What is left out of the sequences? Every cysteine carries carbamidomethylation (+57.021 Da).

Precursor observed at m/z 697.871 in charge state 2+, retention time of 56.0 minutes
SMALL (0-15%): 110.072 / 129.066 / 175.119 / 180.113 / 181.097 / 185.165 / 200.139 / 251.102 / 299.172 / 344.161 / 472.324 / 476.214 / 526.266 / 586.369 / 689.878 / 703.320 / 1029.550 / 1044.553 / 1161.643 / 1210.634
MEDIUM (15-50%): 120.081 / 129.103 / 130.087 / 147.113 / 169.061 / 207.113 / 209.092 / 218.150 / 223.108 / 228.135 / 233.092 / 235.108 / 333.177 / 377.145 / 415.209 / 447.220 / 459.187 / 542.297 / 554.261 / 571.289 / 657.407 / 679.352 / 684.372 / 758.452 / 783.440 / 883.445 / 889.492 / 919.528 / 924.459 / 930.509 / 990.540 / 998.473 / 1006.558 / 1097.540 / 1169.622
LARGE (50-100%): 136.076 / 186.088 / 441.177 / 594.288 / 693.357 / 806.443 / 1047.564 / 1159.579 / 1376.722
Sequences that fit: {"QPYSIIVFNDAK": "99%"}
PTMs: none
Theoretical neutral mass: 1393.7242 Da
Matched intensity: 53%
Termini: one end was not made by the enzyme
Order not fixed by the main ion series: Q1-P2
Explained peaks: 136.076 = immonium Y, 806.443 = y7, 693.357 = y6, 594.288 = y5, 1159.579 = b10-18, 684.372 = b6-18, 783.440 = b7-18, 129.103 = y1-18, 218.150 = y2, 120.081 = immonium F, 147.113 = y1, 377.145 = internal FND, 233.092 = internal YS-18, 1169.622 = y10, 447.220 = y4, 1006.558 = y9, 223.108 = internal YS-28, 209.092 = b2-17, 919.528 = y8, 333.177 = y3, 459.187 = b4-17, 130.087 = y1-17, 930.509 = b8-18, 571.289 = b5-18, 251.102 = internal YS, 200.139 = y2-18, 476.214 = b4, 1044.553 = b9-18

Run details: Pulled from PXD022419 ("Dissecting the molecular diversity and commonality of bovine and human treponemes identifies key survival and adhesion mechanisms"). The sample: organism: Treponema phagedenis; material: cell pellet. Peptides were produced with trypsin as the protease. Acquisition was done on Q Exactive.